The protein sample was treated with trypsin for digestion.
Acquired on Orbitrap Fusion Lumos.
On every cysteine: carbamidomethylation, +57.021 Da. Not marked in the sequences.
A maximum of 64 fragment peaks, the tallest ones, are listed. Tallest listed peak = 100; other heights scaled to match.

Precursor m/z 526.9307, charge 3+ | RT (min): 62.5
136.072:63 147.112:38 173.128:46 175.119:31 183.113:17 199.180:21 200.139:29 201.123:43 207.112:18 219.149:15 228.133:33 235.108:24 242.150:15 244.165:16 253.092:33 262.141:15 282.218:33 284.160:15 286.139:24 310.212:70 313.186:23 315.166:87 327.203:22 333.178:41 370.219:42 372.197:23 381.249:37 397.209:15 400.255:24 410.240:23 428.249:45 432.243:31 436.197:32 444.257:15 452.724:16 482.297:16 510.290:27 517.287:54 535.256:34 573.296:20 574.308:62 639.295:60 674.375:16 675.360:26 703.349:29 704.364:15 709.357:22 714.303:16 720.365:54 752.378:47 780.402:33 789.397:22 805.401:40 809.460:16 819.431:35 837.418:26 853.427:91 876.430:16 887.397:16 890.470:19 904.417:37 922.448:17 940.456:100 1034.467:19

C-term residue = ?
Lysine [K].

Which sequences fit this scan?
RNVFGESDELVADK (prob. 0.99)

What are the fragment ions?
147.112 (y1), 262.141 (y2), 286.139 (internal-VAD), 315.166 (y3-H2O), 333.178 (y3), 370.219 (b3), 432.243 (y4), 517.287 (b4), 574.308 (b5), 674.375 (y6), 675.360 (a6), 703.349 (b6), 789.397 (y7), 876.430 (y8), 887.397 (b8-H2O)

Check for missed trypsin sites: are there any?
1 in total, after R1.

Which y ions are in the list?
y1, y2, y3, y4, y6, y7 and y8.